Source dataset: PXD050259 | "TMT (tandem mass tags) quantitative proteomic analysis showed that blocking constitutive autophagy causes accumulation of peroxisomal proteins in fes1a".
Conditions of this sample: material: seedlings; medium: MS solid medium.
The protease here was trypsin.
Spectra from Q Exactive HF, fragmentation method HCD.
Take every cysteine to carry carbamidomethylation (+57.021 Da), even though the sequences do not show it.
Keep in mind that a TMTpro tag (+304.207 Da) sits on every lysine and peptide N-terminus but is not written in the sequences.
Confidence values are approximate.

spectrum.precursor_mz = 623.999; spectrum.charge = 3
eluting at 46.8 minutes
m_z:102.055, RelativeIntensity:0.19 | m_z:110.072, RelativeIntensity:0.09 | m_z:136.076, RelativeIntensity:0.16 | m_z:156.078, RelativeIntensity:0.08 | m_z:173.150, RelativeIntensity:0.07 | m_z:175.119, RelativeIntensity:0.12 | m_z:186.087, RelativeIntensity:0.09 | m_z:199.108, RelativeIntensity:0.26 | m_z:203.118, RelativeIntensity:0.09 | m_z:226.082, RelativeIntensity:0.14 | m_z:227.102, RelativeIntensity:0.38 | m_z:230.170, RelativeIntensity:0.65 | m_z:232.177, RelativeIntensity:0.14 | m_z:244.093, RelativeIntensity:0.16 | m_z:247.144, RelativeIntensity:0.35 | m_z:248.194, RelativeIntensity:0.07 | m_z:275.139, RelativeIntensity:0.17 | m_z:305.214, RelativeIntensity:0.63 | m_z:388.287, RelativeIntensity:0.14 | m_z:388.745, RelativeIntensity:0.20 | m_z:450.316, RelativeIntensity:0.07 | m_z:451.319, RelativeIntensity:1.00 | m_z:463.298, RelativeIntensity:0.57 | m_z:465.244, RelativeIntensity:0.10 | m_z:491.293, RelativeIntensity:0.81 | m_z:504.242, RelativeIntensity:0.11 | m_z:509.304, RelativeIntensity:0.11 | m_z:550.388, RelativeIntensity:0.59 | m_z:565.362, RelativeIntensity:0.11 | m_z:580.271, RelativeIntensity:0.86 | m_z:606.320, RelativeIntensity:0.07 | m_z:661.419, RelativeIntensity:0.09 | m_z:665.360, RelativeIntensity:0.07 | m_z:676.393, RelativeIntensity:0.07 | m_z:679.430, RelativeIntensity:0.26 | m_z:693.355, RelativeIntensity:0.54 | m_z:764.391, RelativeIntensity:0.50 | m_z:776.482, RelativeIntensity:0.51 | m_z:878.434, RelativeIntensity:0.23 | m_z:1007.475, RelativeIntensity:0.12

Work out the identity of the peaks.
{"102.055": "imm E", "186.087": "internal AN", "199.108": "internal PE-CO", "226.082": "internal NE-H2O", "227.102": "internal PE", "244.093": "internal NE", "305.214": "whole tag", "388.745": "y4++", "451.319": "y1", "465.244": "b1", "550.388": "y2", "580.271": "b2", "661.419": "y3-H2O", "665.360": "a3", "679.430": "y3", "693.355": "b3", "764.391": "b4", "776.482": "y4", "878.434": "b5", "1007.475": "b6"}

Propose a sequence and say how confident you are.
CDLANESPEVK (99%)

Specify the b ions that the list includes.
b1, b2, b3, b4, b5 and b6.

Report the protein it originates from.
Prolyl endopeptidase (At1g76140, F4I2A0), residues 488 to 498; it is shared, with other genes numbering 5.

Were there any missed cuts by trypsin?
The peptide contains none.

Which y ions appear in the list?
y1, y2, y3 and y4.